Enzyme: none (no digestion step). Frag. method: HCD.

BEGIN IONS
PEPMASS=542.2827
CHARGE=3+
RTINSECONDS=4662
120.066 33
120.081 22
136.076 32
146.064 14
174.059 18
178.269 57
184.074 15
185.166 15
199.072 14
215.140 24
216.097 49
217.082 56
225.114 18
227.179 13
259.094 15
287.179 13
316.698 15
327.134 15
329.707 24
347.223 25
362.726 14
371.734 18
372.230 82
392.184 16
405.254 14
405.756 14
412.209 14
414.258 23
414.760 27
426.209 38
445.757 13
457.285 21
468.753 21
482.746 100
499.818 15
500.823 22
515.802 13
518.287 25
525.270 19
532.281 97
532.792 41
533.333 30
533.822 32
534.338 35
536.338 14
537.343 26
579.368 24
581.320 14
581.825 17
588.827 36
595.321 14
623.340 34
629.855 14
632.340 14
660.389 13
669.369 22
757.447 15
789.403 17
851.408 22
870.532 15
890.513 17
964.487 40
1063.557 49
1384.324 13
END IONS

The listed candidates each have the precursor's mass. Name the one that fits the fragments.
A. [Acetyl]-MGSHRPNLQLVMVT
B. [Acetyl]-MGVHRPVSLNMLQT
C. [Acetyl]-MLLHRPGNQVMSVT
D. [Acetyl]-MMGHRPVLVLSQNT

D, i.e. [Acetyl]-MMGHRPVLVLSQNT. Matched ions (b and y): 2 for A, 2 for B, 2 for C and 10 for D.

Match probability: 99%
Explained peaks: y1 = 120.066 | b1 = 174.059 | b7 = 851.408 | b7^2+ = 426.209 | b8 = 964.487 | b8^2+ = 482.746 | b9 = 1063.557 | b9^2+ = 532.281 | b10^2+ = 588.827 | b11^2+ = 632.340 | y2-H2O = 216.097 | y2-NH3 = 217.082 | b11-H2O^2+ = 623.340 | a1 = 146.064